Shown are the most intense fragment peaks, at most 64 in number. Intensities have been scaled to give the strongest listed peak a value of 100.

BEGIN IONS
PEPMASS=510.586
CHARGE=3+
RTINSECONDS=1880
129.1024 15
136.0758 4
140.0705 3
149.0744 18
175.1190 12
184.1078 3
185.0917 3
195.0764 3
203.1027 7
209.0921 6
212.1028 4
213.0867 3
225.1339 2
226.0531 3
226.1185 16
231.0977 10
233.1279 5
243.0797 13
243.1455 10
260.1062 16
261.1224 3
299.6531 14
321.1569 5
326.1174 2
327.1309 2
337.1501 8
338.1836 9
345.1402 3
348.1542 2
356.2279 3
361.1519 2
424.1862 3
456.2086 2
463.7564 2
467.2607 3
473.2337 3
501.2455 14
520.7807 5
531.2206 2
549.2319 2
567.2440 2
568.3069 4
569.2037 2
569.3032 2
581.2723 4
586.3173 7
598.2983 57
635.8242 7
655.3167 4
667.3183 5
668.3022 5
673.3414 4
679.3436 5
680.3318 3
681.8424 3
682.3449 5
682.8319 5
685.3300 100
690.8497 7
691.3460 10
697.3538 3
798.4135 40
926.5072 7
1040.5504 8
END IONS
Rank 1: MQTENKISPYYR
Estimated confidence: 99%
PTMs: none | Bond coverage: 10 of 11 | Protein: SAGA-associated factor 29 (SGF29, Q96ES7) | Species: Homo sapiens | Measured neutral mass: 1528.736 Da
Assigned peaks:
| m/z | ion |
|---|---|
| 136.08 | imm. Y |
| 175.12 | y1 |
| 185.09 | int SP |
| 203.10 | int TE-CO |
| 213.09 | int TE-H2O |
| 231.10 | int TE |
| 233.13 | int PY-CO |
| 243.08 | b2-NH3 |
| 243.15 | int NK |
| 260.11 | b2 |
| 261.12 | int PY |
| 299.65 | y4(2+) |
| 321.16 | y2-NH3 |
| 327.13 | int YY |
| 338.18 | y2 |
| 345.14 | int TEN |
| 348.15 | int SPY |
| 356.23 | int NKI |
| 361.15 | b3 |
| 424.19 | int PYY |
| 463.76 | y7(2+) |
| 473.23 | int TENK |
| 501.25 | y3 |
| 520.78 | y8(2+) |
| 581.27 | y4-NH3 |
| 598.30 | y4 |
| 635.82 | y10(2+) |
| 667.32 | y5-H2O |
| 668.30 | y5-NH3 |
| 685.33 | y5 |
| 690.85 | y11-H2O(2+) |
| 691.35 | y11-NH3(2+) |
| 798.41 | y6 |
| 926.51 | y7 |
| 1040.55 | y8 |

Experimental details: Species: Homo sapiens. Digestion was done with trypsin. Spectra were acquired by HCD fragmentation.